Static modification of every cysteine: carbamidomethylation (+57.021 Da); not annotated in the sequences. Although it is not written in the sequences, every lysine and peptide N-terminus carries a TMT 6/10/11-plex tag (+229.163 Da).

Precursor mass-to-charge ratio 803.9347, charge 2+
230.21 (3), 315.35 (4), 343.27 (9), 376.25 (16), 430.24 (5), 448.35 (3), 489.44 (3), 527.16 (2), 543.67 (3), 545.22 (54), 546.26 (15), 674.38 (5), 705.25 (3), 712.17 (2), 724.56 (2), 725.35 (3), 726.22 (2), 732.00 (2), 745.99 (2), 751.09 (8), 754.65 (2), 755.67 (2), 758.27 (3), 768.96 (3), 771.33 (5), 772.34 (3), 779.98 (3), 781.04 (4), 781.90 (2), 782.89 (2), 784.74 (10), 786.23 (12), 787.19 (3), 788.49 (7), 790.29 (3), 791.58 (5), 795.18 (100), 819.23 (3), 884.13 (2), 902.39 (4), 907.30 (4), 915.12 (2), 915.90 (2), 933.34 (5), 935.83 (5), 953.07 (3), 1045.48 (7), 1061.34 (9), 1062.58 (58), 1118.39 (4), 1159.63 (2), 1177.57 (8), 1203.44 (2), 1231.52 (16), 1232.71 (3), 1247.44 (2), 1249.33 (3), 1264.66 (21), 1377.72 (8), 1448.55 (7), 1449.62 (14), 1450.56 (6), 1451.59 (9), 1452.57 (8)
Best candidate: LSDCNNQGLK
Confidence in the match: near certain, 99%
Alternatives: n/a
Modified residues: only the fixed ones
Molecular formula: C61[13C]8H117N17[15N]2O22S
Precursor error: -0.1 ppm
Explained intensity: 67%
Bonds covered: 9 of 9
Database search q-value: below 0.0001
Protein match: E3 ubiquitin ligase Rnf157 (Rnf157, Q3TEL6)
Species: Mus musculus
Measured neutral mass: 1605.855 Da
Assignments:
315.35: a1
343.27: b1
376.25: y1
430.24: b2
489.44: y2
527.16: b3-H2O
545.22: b3
674.38: y4
705.25: b4
771.33: y5-NH3
772.34: y5-NH3+i
788.49: y5
795.18: precursor-H2O²⁺
819.23: b5
902.39: y6
933.34: b6
1045.48: y7-NH3
1061.34: b7
1062.58: y7
1118.39: b8
1159.63: y8-H2O
1177.57: y8
1231.52: b9
1232.71: b9+i
1264.66: y9

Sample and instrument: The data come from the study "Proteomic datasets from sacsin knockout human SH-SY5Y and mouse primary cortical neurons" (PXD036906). The analysed material came from Mus musculus. Proteins were digested with trypsin. Dissociation method: CID. MS2 resolution: low (0.5 m/z tolerance).